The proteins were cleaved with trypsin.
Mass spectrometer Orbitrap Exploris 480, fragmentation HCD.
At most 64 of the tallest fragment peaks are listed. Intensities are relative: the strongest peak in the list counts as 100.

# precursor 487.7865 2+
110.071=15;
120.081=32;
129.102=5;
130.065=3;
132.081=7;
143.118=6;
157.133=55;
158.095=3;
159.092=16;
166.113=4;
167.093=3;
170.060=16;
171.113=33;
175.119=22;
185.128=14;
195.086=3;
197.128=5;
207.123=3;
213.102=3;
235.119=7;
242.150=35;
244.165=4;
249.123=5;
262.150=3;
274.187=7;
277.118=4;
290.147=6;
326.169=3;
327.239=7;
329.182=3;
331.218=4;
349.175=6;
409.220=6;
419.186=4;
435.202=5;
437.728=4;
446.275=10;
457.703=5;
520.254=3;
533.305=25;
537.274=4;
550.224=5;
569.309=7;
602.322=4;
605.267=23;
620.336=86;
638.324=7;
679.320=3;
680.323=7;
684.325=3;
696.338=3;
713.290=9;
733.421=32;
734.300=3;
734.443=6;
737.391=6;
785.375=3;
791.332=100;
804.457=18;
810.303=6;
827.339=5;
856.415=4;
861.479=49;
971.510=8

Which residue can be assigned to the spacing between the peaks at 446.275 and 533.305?
The gap comes to 87.030. The residue that fits is serine (S), residue mass 87.032.

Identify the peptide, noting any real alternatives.
LGALSSGLTR - 0.99

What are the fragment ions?
175.119 y1
446.275 y4
533.305 y5
620.336 y6
733.421 y7
804.457 y8
861.479 y9
171.113 b2
242.150 b3
158.095 y1-NH3
602.322 y6-H2O
143.118 a2
157.133 int AL-CO
185.128 int AL
329.182 int GALS
Probably mixed in: WATDSRPIDPEGHPHVTQFSR/5 at m/z 487.44, with y2 262.150, y3 409.220, y5 638.324, y6 737.391, y8 971.510